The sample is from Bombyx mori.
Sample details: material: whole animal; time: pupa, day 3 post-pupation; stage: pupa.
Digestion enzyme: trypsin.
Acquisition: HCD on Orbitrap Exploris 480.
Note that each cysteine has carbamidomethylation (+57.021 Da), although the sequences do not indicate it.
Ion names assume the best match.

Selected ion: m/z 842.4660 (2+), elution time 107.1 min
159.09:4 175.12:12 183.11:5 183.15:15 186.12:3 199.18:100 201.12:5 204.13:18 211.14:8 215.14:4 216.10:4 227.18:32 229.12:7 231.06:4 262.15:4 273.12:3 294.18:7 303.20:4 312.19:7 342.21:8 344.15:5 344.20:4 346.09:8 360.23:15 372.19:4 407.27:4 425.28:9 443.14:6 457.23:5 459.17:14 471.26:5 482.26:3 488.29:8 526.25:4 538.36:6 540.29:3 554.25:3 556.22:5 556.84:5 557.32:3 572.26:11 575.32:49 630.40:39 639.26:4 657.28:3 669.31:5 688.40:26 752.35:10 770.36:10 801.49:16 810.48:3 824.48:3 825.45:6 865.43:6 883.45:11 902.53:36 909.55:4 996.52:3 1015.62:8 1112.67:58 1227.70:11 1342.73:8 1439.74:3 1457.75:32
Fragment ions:
m/z 204.13: y(2) +GK
m/z 303.20: y(3) +V
m/z 360.23: y(4) +G
m/z 488.29: y(5) +Q
m/z 575.32: y(6) +S
m/z 688.40: y(7) +I
m/z 801.49: y(8) +L
m/z 902.53: y(9) +T
m/z 1015.62: y(10) +I
m/z 1112.67: y(11) +P
m/z 556.84: y(11)++
m/z 1227.70: y(12) +D
m/z 1342.73: y(13) +D
m/z 1457.75: y(14) +D
m/z 227.18: b(2) +II
m/z 342.21: b(3) +D
m/z 457.23: b(4) +D
m/z 572.26: b(5) +D
m/z 669.31: b(6) +P
m/z 883.45: b(8) +IT
m/z 186.12: y(2)-H2O
m/z 471.26: y(5)-NH3
m/z 1439.74: y(14)-H2O
m/z 554.25: b(5)-H2O
m/z 865.43: b(8)-H2O
m/z 199.18: a(2)
m/z 183.11: int. IS-H2O
m/z 183.15: int. PI-CO
m/z 201.12: int. IS
m/z 211.14: int. PI
m/z 215.14: int. IT
m/z 216.10: int. SQ
m/z 229.12: int. ID
m/z 231.06: int. DD
m/z 273.12: int. SQG
m/z 294.18: int. PIT-H2O
m/z 312.19: int. PIT
m/z 344.15: int. IDD
m/z 346.09: int. DDD
m/z 372.19: int. SQGV
m/z 425.28: int. PITL
m/z 443.14: int. DDDP
m/z 459.17: int. IDDD
m/z 538.36: int. PITLI
Rank 1: IIDDDPITLISQGVGK
Confidence: confident, 99%
Precursor error: +5.0 ppm
Matched intensity: 82%
From protein: Carboxylic ester hydrolase (Bmcce-6, E1CGA5)